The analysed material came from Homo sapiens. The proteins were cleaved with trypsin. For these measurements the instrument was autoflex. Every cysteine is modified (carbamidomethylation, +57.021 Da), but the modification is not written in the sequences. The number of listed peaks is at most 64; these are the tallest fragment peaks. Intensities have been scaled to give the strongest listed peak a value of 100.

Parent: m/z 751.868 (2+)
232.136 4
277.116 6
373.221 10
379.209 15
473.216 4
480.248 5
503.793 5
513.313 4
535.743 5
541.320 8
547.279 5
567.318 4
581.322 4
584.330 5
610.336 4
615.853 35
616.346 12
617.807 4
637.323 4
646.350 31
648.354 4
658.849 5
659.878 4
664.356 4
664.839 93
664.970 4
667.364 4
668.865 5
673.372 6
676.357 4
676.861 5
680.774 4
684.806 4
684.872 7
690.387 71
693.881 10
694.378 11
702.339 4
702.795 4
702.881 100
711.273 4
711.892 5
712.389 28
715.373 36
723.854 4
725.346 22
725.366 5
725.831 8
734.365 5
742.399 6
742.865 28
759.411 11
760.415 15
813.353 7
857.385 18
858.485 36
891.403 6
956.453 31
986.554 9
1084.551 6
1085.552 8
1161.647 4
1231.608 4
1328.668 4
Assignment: SSPFKVS(+79.97)PLTFGR - almost certain
Modified residues: phosphorylation on S7
Molecular formula: C66H104N17O21P
Calculated monoisotopic mass: 1501.7330 Da
Matched intensity: 69%
Bonds covered: 9 of 12
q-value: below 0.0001
Protein: Caveolae-associated protein 2 (CAVIN2, O95810)
Observed mass: 1501.721 Da
Residues the ladder does not order: P8-L9, G12-R13
Peak labels: 232.136 (y2); 373.221 (internal-PFK); 379.209 (y3); 480.248 (y4); 547.279 (b5); 567.318 (y10-H3PO4++); 615.853 (y11-H3PO4++); 646.350 (b6); 664.839 (y11++); 673.372 (y6-NH3); 690.387 (y6); 702.881 (prec-H3PO4++); 715.373 (b7-H3PO4); 742.865 (prec-H2O++); 759.411 (y7-H3PO4); 813.353 (b7); 857.385 (y7); 858.485 (y8-H3PO4); 956.453 (y8); 986.554 (y9-H3PO4); 1084.551 (y9); 1085.552 (y9 13C); 1231.608 (y10); 1328.668 (y11)